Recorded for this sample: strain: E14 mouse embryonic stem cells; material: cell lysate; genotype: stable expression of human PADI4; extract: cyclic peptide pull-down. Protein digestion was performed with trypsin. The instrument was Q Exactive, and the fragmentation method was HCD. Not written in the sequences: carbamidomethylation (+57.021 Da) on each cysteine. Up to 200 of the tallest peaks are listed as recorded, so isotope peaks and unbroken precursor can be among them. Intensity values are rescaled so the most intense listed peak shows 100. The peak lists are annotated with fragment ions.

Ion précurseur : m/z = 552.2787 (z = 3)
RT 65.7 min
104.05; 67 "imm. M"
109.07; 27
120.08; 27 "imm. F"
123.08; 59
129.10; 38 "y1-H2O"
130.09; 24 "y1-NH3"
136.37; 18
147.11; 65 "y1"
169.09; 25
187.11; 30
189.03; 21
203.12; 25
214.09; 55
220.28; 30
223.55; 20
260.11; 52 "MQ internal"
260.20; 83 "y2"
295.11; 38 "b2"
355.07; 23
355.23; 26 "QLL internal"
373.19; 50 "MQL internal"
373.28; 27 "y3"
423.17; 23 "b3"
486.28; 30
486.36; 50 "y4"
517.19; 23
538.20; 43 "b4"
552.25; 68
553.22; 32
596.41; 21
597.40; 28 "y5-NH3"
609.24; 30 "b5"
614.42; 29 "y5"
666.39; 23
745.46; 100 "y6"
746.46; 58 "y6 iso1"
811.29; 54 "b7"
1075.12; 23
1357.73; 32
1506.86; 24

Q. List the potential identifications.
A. FM[Oxidation]QDASDVMQLLLK
Confidence: confident, 99%
Close rivals: none

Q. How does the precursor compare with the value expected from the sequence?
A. Referenced to the computed m/z of 552.2775, the error is +2.2 ppm.

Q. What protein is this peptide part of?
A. Importin-5 (Ipo5, Q8BKC5), residues 573 to 586.

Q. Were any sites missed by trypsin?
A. None.